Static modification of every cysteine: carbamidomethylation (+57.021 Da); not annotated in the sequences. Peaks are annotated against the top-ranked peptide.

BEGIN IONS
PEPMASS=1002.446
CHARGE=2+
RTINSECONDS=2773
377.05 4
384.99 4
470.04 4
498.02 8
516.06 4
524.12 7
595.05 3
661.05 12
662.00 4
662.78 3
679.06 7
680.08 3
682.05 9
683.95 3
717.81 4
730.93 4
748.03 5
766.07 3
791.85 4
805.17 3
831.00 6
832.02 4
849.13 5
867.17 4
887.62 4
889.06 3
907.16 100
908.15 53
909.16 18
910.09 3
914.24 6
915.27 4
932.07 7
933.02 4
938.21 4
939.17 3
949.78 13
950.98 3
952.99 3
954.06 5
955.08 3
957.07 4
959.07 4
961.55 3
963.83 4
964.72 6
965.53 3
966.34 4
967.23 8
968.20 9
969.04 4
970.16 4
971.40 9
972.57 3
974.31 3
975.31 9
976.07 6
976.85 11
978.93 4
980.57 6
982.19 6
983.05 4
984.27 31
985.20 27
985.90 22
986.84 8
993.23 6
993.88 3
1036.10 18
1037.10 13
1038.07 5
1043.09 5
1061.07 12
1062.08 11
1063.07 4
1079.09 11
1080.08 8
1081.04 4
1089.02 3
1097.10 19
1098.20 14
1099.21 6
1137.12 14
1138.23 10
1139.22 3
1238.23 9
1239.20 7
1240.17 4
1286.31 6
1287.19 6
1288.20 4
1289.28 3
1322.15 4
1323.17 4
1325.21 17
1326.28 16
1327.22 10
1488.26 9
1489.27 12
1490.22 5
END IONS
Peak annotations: 377.05 -> y3 +DSR; 524.12 -> y4 +F; 595.05 -> y5 +A; 682.05 -> y6 +S; 907.16 -> y8 +PQ; 1036.10 -> y9 +E; 1137.12 -> y10 +T; 1238.23 -> y11 +T; 1325.21 -> y12 +S; 1488.26 -> y13 +Y; 516.06 -> b5; 679.06 -> b6 +Y; 766.07 -> b7 +S; 867.17 -> b8 +T; 968.20 -> b9 +T; 1097.10 -> b10 +E; 1322.15 -> b12 +PQ; 889.06 -> y8-18; 498.02 -> b5-18; 661.05 -> b6-18; 748.03 -> b7-18; 849.13 -> b8-18; 1079.09 -> b10-18; 662.00 -> b6-18 iso1; 680.08 -> b6 iso1; 908.15 -> y8 iso1; 969.04 -> b9 iso1; 1037.10 -> y9 iso1; 1080.08 -> b10-18 iso1; 1098.20 -> b10 iso1; 1138.23 -> y10 iso1; 1239.20 -> y11 iso1; 1326.28 -> y12 iso1
Top candidate: ETGDIYSTTEPQSAFDSR (99%)
Calculated monoisotopic mass: 2002.8756 Da
Share of listed intensity explained: 49%
Bonds covered: 10 of 17
Measured neutral mass: 2002.877 Da
Stretches of unproven order: E1-I5, P11-Q12, D16-R18

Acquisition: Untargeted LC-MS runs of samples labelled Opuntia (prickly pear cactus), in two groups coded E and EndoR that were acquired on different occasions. Proteins were subjected to digestion with trypsin. Note that fragmentation was by CID. Expect fragment mass errors of up to 0.5 m/z.